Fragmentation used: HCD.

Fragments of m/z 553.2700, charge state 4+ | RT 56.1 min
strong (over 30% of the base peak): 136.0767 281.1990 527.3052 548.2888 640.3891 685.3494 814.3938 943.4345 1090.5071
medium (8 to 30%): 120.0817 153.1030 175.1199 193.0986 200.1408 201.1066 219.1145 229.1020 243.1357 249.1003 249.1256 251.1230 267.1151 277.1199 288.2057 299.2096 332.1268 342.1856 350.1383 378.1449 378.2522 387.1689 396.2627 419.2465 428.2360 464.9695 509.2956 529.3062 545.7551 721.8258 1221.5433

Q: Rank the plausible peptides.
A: KAVPMIEGYMFEEHEMIR (0.99)

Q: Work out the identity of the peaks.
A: 120.0817 imm(F), 136.0767 imm(Y), 175.1199 y1, 200.1408 b2, 201.1066 internal-PM-CO, 229.1020 internal-PM, 243.1357 internal-IE, 249.1256 internal-FE-CO, 277.1199 internal-FE, 281.1990 b3-H2O, 288.2057 y2, 299.2096 b3, 332.1268 internal-EGY-H2O, 342.1856 internal-PMI, 350.1383 internal-EGY, 378.2522 b4-H2O, 396.2627 b4, 419.2465 y3, 509.2956 b5-H2O, 527.3052 b5, 545.7551 y8^2, 548.2888 y4, 640.3891 b6, 685.3494 y5, 814.3938 y6, 943.4345 y7, 1090.5071 y8, 1221.5433 y9